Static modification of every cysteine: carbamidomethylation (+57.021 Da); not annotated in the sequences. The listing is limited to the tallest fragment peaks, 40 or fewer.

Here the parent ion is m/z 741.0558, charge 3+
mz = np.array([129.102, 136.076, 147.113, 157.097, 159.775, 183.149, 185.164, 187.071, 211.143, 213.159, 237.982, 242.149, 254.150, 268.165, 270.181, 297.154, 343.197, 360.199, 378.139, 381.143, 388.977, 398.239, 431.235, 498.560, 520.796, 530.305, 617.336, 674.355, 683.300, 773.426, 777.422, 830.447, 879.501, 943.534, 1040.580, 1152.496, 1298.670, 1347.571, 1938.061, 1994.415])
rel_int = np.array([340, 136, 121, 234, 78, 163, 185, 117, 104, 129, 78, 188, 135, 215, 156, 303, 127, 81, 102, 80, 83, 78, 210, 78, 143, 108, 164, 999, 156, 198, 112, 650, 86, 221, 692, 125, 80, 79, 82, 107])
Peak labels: 360.20: y4; 431.24: y5; 530.31: y6; 617.34: y7; 674.36: y8; 773.43: y9; 830.45: y10; 943.53: y11; 1040.58: y12; 520.80: y12++; 1298.67: y14; 157.10: b1; 270.18: b2; 398.24: b3; 777.42: b7-H2O; 129.10: a1; 183.15: int. PL-CO; 187.07: int. GE; 211.14: int. PL; 242.15: int. LQ; 268.17: int. PLG; 297.15: int. PAQ; 343.20: int. LQT
Proposed peptides:
1. (carb)-LLQTPAQAGEEPLGVGSVAAGGR 99%
Modified residues: carbamylation on the N-terminus
Molecular formula: C94H157N29O33
Calculated monoisotopic mass: 2220.1499 Da
Bonds covered: 13 of 22
From protein: Histidine--tRNA ligase, cytoplasmic (HARS1, P12081)
Residues: 340-362
Order not fixed by the main ion series: T4-G9, A20-R23

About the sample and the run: Sample: Homo sapiens. Sample conditions: clinical group: histologically normal; time: adult; material: CD4+ T cells; extract: basic reversed-phase peptide fractionation; method: basic reversed-phase fractionation, LTQ Orbitrap Elite; fraction: 24. MS2 fragmentation method: HCD.